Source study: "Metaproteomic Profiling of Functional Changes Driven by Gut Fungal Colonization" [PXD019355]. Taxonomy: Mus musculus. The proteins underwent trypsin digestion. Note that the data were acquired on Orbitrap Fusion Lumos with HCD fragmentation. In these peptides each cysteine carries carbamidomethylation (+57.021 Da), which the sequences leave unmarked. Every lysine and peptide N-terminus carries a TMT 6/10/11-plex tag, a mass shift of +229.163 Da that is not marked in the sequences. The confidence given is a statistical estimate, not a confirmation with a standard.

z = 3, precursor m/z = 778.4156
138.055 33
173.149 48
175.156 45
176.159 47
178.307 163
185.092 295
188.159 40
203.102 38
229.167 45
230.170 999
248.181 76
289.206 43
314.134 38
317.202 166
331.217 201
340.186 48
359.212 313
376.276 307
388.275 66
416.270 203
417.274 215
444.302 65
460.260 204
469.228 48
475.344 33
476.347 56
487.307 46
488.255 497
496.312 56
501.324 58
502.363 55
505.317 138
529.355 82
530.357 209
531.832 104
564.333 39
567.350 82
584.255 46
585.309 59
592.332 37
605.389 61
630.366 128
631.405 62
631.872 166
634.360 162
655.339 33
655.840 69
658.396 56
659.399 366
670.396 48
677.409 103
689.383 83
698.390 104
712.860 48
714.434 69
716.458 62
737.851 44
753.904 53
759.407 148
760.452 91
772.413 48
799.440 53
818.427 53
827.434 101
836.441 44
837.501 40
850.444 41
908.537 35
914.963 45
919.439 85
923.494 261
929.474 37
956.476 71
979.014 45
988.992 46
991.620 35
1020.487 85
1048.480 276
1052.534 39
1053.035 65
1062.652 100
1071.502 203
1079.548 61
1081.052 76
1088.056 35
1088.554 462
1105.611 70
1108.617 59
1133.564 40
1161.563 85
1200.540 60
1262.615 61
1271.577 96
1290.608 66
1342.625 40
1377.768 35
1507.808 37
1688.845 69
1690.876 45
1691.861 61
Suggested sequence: EEPLEEDEAAKEEK
Est. probability: 99%
Mods: only the fixed ones
Molecular formula: C92[13C]12H168N19[15N]3O37
Calculated mass: 2332.2254 Da
Error: -0.2 ppm
Explained intensity: 48%
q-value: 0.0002
From protein: Endoplasmin (Hsp90b1, P08113)
Residues: 290-303
Peptide ends: one end was not made by the enzyme
Stretches of unproven order: none
Matched peaks: 230.170 -> whole tag, 331.217 -> a1+, 340.186 -> EPL internal, 359.212 -> b1+, 376.276 -> y1+, 460.260 -> a2+, 469.228 -> EPLE internal, 487.307 -> y2-H2O+, 488.255 -> b2+, 496.312 -> y4++, 505.317 -> y2+, 531.832 -> y5++, 567.350 -> y6++, 584.255 -> PLEED internal, 585.309 -> b3+, 631.872 -> y7++, 634.360 -> y3+, 670.396 -> a4+, 689.383 -> y8++, 698.390 -> b4+, 753.904 -> y9++, 772.413 -> parent-H2O+++, 799.440 -> a5+, 818.427 -> y10++, 827.434 -> b5+, 850.444 -> b11++, 914.963 -> b12++, 923.494 -> y12++, 956.476 -> b6+, 979.014 -> y13-H2O++, 991.620 -> y4+, 1062.652 -> y5+, 1071.502 -> b7+, 1200.540 -> b8+, 1271.577 -> b9+, 1342.625 -> b10+, 1377.768 -> y8+